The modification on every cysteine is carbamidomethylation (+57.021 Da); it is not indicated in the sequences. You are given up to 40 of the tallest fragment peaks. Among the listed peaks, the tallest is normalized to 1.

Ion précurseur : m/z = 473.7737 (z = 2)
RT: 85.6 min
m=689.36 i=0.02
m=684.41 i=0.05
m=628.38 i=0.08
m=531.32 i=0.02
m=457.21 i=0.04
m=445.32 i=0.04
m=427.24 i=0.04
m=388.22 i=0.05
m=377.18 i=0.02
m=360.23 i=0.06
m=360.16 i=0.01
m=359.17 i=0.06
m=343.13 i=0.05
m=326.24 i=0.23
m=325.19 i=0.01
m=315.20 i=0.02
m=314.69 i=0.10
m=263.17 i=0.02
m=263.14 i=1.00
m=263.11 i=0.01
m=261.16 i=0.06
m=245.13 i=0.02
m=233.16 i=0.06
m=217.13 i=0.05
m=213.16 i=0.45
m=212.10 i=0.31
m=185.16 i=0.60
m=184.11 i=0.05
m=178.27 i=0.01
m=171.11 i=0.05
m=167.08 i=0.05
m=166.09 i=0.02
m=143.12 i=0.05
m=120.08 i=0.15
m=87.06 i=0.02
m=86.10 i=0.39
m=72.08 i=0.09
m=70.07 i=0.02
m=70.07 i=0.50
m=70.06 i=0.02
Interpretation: LVLFPNPF
Certainty: 95%
Modified residues: none | Formula: C49H71N9O10 | Calculated monoisotopic mass: 945.5324 Da | Mass error: +0.5 ppm | Matched intensity: 86% | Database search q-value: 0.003 | From protein: Methenyltetrahydrofolate synthase domain-containing protein (PSYICH_LOCUS15540, A0A9P0GL22)
Fragment annotation: 70.07 imm. P | 72.08 imm. V | 86.10 imm. L/I | 87.06 imm. N | 120.08 imm. F | 166.09 y1 | 184.11 int PN-CO | 185.16 a2 | 212.10 int PN | 213.16 b2 | 233.16 int LF-CO | 245.13 y2-H2O | 261.16 int LF | 263.14 y2 | 326.24 b3 | 359.17 y3-H2O | 360.16 y3-NH3 | 360.23 int VLF | 377.18 y3 | 457.21 y4-NH3 | 684.41 b6

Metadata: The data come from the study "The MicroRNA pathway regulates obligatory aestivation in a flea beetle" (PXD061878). Material from Psylliodes chrysocephalus was analysed. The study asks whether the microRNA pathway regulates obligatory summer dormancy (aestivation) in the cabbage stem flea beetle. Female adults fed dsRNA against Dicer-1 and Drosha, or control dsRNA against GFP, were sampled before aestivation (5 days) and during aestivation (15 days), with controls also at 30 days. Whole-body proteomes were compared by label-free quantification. Recorded for this sample: material: whole body, adult females (pool of 4). The protein sample was treated with trypsin for digestion. Run on Q Exactive, fragmented with HCD.